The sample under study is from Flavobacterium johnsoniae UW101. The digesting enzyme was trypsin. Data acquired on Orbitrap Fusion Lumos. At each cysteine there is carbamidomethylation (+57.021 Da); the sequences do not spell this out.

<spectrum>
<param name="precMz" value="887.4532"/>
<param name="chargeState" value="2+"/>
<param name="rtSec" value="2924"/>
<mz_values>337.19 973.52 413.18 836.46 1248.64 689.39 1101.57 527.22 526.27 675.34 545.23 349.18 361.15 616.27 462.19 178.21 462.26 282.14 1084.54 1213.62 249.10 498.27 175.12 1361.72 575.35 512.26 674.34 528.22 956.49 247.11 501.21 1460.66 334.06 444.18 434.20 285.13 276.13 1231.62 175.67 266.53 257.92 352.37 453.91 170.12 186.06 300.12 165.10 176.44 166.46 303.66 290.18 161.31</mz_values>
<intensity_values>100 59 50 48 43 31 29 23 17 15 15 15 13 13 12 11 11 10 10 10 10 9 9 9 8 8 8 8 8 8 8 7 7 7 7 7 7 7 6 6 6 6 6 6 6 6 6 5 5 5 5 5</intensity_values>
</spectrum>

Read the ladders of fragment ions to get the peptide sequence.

The precursor ion at m/z 887.4532 carries charge 2+, so its neutral mass is 1772.892 Da.

y series, read from the C-terminus, beginning at water plus a proton (19.018):
y1 175.12: +156.10 = R
y3 349.18: +174.06 = tentatively S + S
y4 462.26: +113.08 = L/I
y5 575.35: +113.09 = L/I
y6 689.39: +114.04 = N
y7 836.46: +147.07 = F
y8 973.52: +137.06 = H
y9 1101.57: +128.05 = Q
y10 1248.64: +147.07 = F
y11 1361.72: +113.08 = L/I
Taking the last y ion from MH+ leaves 412.18 = a gap (residues unknown)

b-ion ladder, read starting at the N-terminus, from a single proton (1.007):
b ion 282.14: +281.13 = a gap (residues unknown)
b ion 413.18: +131.04 = M
b ion 526.27: +113.09 = L/I

These steps get as far as {281.13}MLFQHFNLL{174.06}R, leaving the gaps open. Leu and Ile weigh the same, so both are written L.

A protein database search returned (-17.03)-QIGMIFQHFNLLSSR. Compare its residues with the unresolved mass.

The gap of 281.13 is (-17.03)-QIG, calculated 281.138.
The gap of 174.06 is SS, calculated 174.064.
The whole peptide comes to 1772.903 Da, against 1772.892 measured.

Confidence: 99%
Annotation: y1 (175.12); int. FQ (276.13); b3 (282.14); int. HF (285.13); y3 (349.18); b4 (413.18); y4 (462.26); a5 (498.27); int. HFNL (512.26); b5 (526.27); y5 (575.35); y6 (689.39); y7 (836.46); y8-NH3 (956.49); y8 (973.52); y9-NH3 (1084.54); y9 (1101.57); y10-NH3 (1231.62); y10 (1248.64); y11 (1361.72)